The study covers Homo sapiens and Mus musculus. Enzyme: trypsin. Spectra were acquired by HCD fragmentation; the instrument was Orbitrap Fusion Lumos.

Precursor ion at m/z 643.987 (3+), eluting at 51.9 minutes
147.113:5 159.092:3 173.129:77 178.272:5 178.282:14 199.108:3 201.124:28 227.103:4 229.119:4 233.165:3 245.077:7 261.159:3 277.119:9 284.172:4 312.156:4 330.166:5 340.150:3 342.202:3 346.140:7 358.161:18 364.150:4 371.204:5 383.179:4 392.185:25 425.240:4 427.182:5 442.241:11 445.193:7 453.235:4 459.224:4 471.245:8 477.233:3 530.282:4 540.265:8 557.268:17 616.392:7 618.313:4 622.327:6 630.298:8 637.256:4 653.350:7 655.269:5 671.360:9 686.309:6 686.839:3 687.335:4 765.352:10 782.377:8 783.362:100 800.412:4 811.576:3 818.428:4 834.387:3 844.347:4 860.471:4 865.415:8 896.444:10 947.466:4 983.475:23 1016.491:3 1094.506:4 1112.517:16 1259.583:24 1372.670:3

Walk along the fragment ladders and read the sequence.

Converting the precursor at m/z 643.987 (3+) to neutral mass gives 1928.939 Da.

y series, reading in from the C-terminus, initial value water plus a proton (19.018):
y1 147.113: +128.095 = K
y2 284.172: +137.059 = H
y3 371.204: +87.032 = S
y4 442.241: +71.037 = A
y5 557.268: +115.027 = perhaps D
y6 686.309: +129.041 = E
y7 783.362: +97.053 = P
y8 896.444: +113.082 = L/I
y9 983.475: +87.031 = S
y10 1112.517: +129.042 = E
y11 1259.583: +147.066 = F
y12 1372.670: +113.087 = L/I
The whole peptide (MH+) lies 557.28 above the last y ion, matching a gap that this step does not resolve

From a start of one proton (1.007), the b ions read from the N-terminal end:
b2 201.124: +200.117 = a gap, perhaps L/I + S, or T + V
b3 330.166: +129.042 = E
b4 445.193: +115.027 = D
b6 671.360: +226.167 = perhaps L/I + L/I
b7 818.428: +147.068 = F
b8 947.466: +129.038 = E

b 445.193 plus y 1372.670 differs from the neutral mass plus two protons by 113.09 = L/I

The steps fix [200.117 Da]EDLLFESLPE[115.027 Da]ASHK, where a mass stands for residues that they leave open. L stands for leucine or isoleucine, which have the same mass.

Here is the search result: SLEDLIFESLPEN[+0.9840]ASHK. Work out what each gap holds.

- SL: calculated 200.116, observed 200.117
- N[+0.9840]: calculated 115.027, observed 115.027
The whole peptide comes to 1928.937 Da, against 1928.939 measured.

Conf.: 99%
Fragment ions: y1 at 147.113 | a2 at 173.129 | int(PE-CO) at 199.108 | b2 at 201.124 | int(PE) at 227.103 | int(DL) at 229.119 | int(IF-CO) at 233.165 | int(ED) at 245.077 | int(IF) at 261.159 | int(FE) at 277.119 | y2 at 284.172 | b3-H2O at 312.156 | b3 at 330.166 | int(LED-H2O) at 340.150 | int(DLI) at 342.202 | int(FES-H2O) at 346.140 | int(LED) at 358.161 | int(FES) at 364.150 | y3 at 371.204 | y7-H2O^2 at 383.179 | y7^2 at 392.185 | b4-H2O at 427.182 | y4 at 442.241 | b4 at 445.193 | int(LEDL) at 471.245 | int(IFES) at 477.233 | b5-H2O at 540.265 | y5 at 557.268 | y11^2 at 630.298 | int(PEN[+0.9840]ASH) at 637.256 | b6-H2O at 653.350 | b6 at 671.360 | y6 at 686.309 | y12^2 at 686.839 | y12^2 13C at 687.335 | y7-H2O at 765.352 | y7 at 783.362 | b7-H2O at 800.412 | b7 at 818.428 | y15^2 at 865.415 | y8 at 896.444 | b8 at 947.466 | y9 at 983.475 | b9-H2O at 1016.491 | y10-H2O at 1094.506 | y10 at 1112.517 | y11 at 1259.583 | y12 at 1372.670